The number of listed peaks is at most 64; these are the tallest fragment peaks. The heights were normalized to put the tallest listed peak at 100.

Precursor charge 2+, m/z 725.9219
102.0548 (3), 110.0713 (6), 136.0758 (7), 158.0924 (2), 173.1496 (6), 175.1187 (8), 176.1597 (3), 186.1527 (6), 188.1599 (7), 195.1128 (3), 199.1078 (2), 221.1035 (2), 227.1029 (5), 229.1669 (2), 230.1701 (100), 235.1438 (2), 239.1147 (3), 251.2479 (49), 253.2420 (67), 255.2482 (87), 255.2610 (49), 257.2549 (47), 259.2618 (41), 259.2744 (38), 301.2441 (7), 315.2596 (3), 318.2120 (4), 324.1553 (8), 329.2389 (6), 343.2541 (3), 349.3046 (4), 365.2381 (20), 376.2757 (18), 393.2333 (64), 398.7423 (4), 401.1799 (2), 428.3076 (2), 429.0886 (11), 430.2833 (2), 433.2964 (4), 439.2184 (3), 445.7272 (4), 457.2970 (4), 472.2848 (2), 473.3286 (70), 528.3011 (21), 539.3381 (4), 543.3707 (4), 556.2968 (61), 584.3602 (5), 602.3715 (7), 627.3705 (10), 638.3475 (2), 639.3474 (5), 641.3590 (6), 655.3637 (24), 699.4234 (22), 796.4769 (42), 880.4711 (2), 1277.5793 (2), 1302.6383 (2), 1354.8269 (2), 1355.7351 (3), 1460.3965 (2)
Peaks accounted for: y1 at 376.2757; y2 at 473.3286; y3 at 602.3715; y4 at 699.4234; y5 at 796.4769; y5^2 at 398.7423; b1 at 393.2333; b2 at 556.2968; b3 at 655.3637; y3-H2O at 584.3602; a1 at 365.2381; a2 at 528.3011; a3 at 627.3705; internal-PPE at 324.1553; Imm-E at 102.0548; Imm-Y at 136.0758; whole tag at 230.1701
Peptide candidates:
- (+229.16)-YYVPPEPK(+229.16): 99%
PTMs: a TMT 6/10/11-plex tag on the N-terminus and a TMT 6/10/11-plex tag on K8 | Theoretical neutral mass: 1449.8273 Da | Intensity explained: 48% | Bonds covered: 7 of 7 | Termini: one end was not made by the enzyme | Order taken from the database: none

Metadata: Source species: Cyprinodon variegatus. Experimental condition: run type: fraction series; material: liver; sex: male; TMT mix: 5 ethinyl estradiol 100 ng/L pools and 5 solvent control (DMSO) pools; time: 7 days exposure. Digest: trypsin. The mass spectrometer used for acquisition was LTQ Orbitrap Elite.